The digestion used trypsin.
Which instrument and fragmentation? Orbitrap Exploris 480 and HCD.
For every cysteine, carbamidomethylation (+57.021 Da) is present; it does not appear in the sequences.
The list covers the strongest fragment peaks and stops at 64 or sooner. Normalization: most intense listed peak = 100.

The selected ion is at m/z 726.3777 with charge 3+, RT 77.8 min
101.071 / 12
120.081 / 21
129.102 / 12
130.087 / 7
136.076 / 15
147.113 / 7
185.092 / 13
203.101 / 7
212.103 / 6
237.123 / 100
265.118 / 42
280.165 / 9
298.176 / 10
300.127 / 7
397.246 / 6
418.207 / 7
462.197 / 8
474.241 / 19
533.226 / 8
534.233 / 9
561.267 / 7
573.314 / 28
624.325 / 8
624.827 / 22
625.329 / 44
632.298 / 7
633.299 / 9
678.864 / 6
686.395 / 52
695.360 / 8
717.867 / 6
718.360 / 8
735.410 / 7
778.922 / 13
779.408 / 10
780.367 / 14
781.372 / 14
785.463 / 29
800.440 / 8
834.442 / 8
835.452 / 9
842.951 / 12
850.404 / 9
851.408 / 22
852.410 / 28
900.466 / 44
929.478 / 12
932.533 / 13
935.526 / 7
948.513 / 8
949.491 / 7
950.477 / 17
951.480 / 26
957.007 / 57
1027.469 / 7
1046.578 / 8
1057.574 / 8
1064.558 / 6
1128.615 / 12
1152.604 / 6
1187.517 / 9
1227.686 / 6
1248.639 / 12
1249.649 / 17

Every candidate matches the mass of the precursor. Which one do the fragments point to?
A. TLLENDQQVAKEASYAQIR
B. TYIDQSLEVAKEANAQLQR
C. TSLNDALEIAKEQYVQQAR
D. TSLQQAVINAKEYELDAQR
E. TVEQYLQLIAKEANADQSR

B; TYIDQSLEVAKEANAQLQR. Counting the matched b and y ions gives 0 for A, 14 for B, 0 for C, 0 for D and 1 for E.

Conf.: almost certain
Annotated peaks: [(101.071, "immonium Q"), (136.076, "immonium Y"), (237.123, "a2"), (265.118, "b2"), (624.827, "b11²⁺"), (678.864, "y12²⁺"), (735.410, "y13²⁺"), (778.922, "y14²⁺"), (800.440, "y7"), (834.442, "y15-NH3²⁺"), (842.951, "y15²⁺"), (900.466, "y16²⁺"), (929.478, "y8"), (957.007, "y17²⁺"), (1057.574, "y9"), (1128.615, "y10"), (1227.686, "y11"), (1248.639, "b11"), (1249.649, "b11 M+1")]
Probably co-isolated: NGQTAFVNSNTNFVLVNQGR, 3+, precursor 727.37. Ions: b3 300.127, y4 474.241, y5 573.314, y6 686.395, y7 785.463, y8 932.533, y9 1046.578